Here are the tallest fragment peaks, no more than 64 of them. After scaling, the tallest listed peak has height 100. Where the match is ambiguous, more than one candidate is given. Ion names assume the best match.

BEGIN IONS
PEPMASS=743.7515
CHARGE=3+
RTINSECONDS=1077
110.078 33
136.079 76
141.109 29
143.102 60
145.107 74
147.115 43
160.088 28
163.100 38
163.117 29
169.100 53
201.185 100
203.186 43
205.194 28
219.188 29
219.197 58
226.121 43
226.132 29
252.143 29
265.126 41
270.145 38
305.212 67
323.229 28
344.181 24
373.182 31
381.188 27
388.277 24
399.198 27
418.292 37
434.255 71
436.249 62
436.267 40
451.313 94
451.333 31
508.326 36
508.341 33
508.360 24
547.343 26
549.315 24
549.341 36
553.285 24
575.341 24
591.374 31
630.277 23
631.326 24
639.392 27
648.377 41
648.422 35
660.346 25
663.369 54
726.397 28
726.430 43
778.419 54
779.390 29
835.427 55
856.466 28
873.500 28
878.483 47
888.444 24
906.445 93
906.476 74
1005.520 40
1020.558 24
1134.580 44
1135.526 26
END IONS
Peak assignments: y1 (451.313) | y3 (639.392) | b5 (873.500) | b6 (1020.558) | b5-NH3 (856.466) | cleaved tag (305.212)
Likeliest peptide: TNK[iTRAQ8plex]PQFQEIISSTK[iTRAQ8plex]
Confidence: 0.75
Not ruled out: -

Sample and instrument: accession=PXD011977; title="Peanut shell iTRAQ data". Organism(s): Arachis hypogaea. Recorded for this sample: run type: fraction series; material: shell; extract: high-pH reversed-phase peptide fraction; itraq channels: mixed treatment conditions. Proteins were proteolysed with trypsin. Data were collected on TripleTOF 5600.